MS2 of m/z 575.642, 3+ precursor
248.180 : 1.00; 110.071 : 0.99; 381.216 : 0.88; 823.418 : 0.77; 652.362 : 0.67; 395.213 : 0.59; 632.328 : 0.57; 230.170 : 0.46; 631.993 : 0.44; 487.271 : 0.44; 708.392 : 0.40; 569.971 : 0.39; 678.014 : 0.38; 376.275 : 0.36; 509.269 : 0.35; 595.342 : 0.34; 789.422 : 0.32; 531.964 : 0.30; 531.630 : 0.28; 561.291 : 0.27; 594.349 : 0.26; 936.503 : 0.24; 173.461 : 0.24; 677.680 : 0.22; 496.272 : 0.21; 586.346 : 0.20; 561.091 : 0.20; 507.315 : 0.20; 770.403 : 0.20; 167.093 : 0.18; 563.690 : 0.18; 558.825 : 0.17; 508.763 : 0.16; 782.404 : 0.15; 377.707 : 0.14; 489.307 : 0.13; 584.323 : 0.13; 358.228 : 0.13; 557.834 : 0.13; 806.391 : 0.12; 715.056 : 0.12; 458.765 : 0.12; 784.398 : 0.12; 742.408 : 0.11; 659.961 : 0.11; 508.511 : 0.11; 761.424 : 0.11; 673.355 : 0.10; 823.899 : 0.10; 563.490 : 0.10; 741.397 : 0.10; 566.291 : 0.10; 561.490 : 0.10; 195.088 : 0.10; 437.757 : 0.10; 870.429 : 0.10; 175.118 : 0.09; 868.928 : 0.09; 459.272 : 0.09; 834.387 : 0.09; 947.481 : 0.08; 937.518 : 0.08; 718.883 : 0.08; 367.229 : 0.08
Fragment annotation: 376.275 (y1 +K(+229.16)), 507.315 (y2 +M), 594.349 (y3 +S), 708.392 (y4 +N), 823.418 (y5 +D), 936.503 (y6 +I), 367.229 (b1 +(+229.16)-H), 496.272 (b2 +E), 595.342 (b3 +V), 652.362 (b4 +G), 789.422 (b5 +H), 395.213 (b5 2+), 509.269 (b7 2+ +ID), 566.291 (b8 2+ +N), 489.307 (y2-H2O), 806.391 (y5-NH3), 761.424 (a5), 569.971 (p-NH3 3+), 110.071 (imm(H)), 230.170 (whole tag)
Top hit: (+229.16)-HEVGHIDNSMK(+229.16)
ID confidence: 0.99
Other contenders: none
PTMs: a TMT 6/10/11-plex tag on the N-terminus and a TMT 6/10/11-plex tag on K11; Elemental formula: C68[13C]8H123N19[15N]2O22S; Theoretical neutral mass: 1723.9081 Da; Matched intensity: 44%; Bonds covered: 10 of 10; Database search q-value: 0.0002; Taxon: Homo sapiens

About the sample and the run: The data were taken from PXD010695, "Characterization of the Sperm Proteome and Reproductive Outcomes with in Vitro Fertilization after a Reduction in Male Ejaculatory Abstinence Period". The sample analysed here came from Homo sapiens. Sample details: material: sperm from semen; clinical group: normal. Cleavage enzyme: trypsin. Spectra from Orbitrap Fusion, fragmentation method HCD.